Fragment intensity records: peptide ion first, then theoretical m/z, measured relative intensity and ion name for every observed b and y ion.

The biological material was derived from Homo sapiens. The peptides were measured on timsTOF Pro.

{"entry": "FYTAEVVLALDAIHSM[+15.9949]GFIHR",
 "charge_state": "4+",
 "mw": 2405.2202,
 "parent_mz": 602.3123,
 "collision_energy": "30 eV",
 "mz": [311.139,412.187,425.262,557.285,572.330,612.266,629.352,706.859,776.387,810.403,848.454,863.419,1048.552],
 "intensity": [0.14,0.90,0.68,1.00,0.70,0.75,0.79,0.65,0.42,0.76,0.75,0.52,0.93],
 "ann": ["b2","b3","y3","y9++","y4","b5","y5","y12++","y6","b7","y15++","y7","y19++"]}

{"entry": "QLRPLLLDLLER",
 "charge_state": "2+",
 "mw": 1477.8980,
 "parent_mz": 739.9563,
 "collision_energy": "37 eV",
 "mz": [304.162,398.251,417.246,530.330,608.388,645.357,721.472,758.441,834.556,871.525,949.583,1062.667,1081.662,1175.751,1304.794],
 "intensity": [0.16,0.11,0.20,1.00,0.28,0.27,0.09,0.12,0.11,0.09,0.24,0.07,0.25,0.05,0.16],
 "ann": ["y2","b3","y3","y4","b5","y5","b6","y6","b7","y7","b8","b9","y9","b10","b11"]}

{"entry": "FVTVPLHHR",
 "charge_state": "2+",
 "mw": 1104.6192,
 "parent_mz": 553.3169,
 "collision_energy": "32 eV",
 "mz": [247.144,348.192,447.260,449.237,544.313,562.321,659.374,758.442,859.490,931.515,958.558],
 "intensity": [0.50,0.47,0.45,0.28,0.27,0.05,1.00,0.45,0.34,0.17,0.05],
 "ann": ["b2","b3","b4","y3","b5","y4","y5","y6","y7","b8","y8"]}

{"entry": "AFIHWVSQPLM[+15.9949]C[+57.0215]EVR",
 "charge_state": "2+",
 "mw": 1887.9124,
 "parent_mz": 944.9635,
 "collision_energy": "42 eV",
 "mz": [274.187,403.230,469.256,563.261,655.335,710.296,754.404,841.436,920.433,969.494,1048.491,1135.523,1179.631,1234.592,1420.671,1557.730],
 "intensity": [0.33,0.13,0.72,0.30,1.00,0.10,0.23,0.11,0.46,0.10,0.17,0.31,0.23,0.23,0.17,0.05],
 "ann": ["y2","y3","b4","y4","b5","y5","b6","b7","y7","b8","y8","y9","b10","y10","y11","y12"]}